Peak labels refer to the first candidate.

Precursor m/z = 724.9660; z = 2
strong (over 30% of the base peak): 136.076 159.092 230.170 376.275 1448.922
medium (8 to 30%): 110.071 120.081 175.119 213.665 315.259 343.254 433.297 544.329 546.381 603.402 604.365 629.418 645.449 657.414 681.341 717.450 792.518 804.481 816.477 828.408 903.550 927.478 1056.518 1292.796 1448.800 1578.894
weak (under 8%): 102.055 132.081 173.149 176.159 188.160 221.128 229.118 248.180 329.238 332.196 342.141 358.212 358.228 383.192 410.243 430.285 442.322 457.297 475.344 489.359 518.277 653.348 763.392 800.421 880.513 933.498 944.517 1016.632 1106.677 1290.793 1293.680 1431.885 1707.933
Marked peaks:
  120.08 F immonium
  230.17 cleaved tag
  315.26 a1
  343.25 b1
  376.28 y1
  430.29 b2
  433.30 y2
  544.33 b3
  546.38 y3
  629.42 a4
  645.45 y4
  657.41 b4
  792.52 y5
  804.48 b5
  903.55 b6
  1016.63 b7
  1106.68 y8
  1448.92 precursor
Possible sequences:
#1 [TMT6plex]-LSNIFVIGK[TMT6plex] | very strong
Calculated mass: 1447.9168 Da; Bond coverage: 8 of 8; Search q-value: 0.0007; From protein: Small ribosomal subunit protein eS4, X isoform (RPS4X, P62701); Species: Homo sapiens; Residues the ladder does not order: none

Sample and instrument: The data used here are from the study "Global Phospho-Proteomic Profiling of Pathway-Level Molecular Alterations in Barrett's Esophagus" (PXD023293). This sample is of Homo sapiens origin. Sample conditions: material: esophageal biopsy; multiplexed: Barrett's esophagus, paired adjacent normal and non-Barrett's control biopsies. The protease here was trypsin. The measurements were made on Q Exactive HF-X. Peaks come from MaxQuant's processed lists, in which most multiply charged fragments are given as 1+.